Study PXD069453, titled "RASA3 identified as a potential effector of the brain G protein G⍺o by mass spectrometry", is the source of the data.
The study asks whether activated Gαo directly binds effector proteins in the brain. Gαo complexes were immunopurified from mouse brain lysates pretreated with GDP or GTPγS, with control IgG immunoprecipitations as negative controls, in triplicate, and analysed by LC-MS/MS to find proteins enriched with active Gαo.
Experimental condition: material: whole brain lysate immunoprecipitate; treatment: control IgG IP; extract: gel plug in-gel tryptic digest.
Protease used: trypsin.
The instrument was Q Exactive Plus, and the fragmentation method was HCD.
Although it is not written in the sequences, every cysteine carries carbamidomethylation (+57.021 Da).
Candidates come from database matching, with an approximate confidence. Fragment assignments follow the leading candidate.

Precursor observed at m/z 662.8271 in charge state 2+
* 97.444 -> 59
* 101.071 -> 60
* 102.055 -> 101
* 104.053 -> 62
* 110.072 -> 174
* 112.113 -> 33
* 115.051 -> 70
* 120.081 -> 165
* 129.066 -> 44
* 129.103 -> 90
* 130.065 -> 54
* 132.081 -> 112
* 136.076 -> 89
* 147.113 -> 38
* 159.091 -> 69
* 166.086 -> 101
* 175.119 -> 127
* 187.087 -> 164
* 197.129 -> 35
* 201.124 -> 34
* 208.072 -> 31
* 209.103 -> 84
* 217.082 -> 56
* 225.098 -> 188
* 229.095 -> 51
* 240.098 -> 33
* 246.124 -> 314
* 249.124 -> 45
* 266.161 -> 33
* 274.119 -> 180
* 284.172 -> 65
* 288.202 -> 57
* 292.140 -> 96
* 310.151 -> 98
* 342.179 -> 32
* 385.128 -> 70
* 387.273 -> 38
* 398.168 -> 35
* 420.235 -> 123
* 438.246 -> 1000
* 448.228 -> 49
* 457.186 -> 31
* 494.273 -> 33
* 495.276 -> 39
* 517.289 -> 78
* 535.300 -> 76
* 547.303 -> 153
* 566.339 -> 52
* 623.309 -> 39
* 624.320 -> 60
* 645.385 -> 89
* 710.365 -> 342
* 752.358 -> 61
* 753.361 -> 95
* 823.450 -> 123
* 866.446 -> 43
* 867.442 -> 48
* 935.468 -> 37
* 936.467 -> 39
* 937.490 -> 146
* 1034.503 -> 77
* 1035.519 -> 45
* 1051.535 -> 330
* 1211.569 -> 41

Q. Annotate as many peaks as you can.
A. 175.119 [y1], 288.202 [y2], 387.273 [y3], 547.303 [y4], 710.365 [y5], 823.450 [y6], 937.490 [y7], 1051.535 [y8], 274.119 [b2], 1034.503 [y8-NH3], 246.124 [a2], 342.179 [internal NNL], 136.076 [immonium Y], 159.091 [immonium W]

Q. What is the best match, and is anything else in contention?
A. SWNNLYCVLR, firm

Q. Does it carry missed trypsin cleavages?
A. No.

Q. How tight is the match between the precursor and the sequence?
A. A theoretical m/z of 662.8270 puts the error at +0.2 ppm.

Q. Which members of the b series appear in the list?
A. b2.

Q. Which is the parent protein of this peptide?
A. Spectrin beta chain (Sptb, Q3UGX2), residues 2203 to 2212.